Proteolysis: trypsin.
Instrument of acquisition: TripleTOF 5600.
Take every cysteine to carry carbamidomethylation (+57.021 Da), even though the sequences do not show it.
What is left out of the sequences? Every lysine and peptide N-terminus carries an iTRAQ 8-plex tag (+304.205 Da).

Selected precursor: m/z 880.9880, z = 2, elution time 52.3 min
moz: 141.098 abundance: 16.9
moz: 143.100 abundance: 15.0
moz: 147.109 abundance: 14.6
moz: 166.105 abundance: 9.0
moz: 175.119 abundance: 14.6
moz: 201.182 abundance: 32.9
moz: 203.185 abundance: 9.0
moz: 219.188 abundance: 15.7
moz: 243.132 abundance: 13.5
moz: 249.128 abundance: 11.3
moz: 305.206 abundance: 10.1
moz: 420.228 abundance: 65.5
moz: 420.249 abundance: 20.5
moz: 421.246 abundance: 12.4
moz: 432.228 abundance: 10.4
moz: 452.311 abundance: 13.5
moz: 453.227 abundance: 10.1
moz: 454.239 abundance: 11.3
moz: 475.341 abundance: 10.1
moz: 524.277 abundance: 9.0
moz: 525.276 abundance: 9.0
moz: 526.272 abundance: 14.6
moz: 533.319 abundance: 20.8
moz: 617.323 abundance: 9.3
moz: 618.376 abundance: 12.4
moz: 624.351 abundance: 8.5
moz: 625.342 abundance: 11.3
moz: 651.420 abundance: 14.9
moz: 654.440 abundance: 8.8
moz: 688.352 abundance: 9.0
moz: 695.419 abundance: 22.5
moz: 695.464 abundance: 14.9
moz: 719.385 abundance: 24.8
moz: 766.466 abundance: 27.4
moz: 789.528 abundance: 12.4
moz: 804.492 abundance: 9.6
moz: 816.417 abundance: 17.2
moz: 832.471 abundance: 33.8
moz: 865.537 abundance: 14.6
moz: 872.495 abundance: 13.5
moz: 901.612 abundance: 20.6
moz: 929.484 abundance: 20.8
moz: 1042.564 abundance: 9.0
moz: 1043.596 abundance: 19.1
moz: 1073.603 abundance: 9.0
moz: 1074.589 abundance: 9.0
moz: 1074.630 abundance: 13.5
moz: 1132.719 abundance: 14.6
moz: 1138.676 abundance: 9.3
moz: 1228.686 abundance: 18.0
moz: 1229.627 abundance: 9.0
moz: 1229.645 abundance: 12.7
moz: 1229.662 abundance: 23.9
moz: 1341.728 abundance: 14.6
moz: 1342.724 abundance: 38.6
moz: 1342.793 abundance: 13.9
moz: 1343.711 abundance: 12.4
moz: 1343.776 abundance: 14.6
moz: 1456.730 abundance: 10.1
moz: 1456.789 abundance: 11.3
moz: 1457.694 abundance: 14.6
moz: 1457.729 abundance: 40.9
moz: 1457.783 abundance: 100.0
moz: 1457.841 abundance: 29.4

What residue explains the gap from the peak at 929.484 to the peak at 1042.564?
A gap of 113.080 fits leucine or isoleucine (L/I), residue mass 113.084.

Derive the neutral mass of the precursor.
Computed: 1759.961 Da. Method: (m/z − 1.00728) × 2.

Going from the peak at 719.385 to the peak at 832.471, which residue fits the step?
A residue mass of 113.084, that of leucine or isoleucine (L/I), matches the observed gap of 113.086.

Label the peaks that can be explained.
175.119 (y1); 617.323 (y6); 688.352 (y7); 816.417 (y8); 929.484 (y9); 1042.564 (y10); 1341.728 (y13); 533.319 (b2); 719.385 (b4); 832.471 (b5); 1073.603 (b7)

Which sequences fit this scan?
DLGELLQAWGAGAR (almost certain)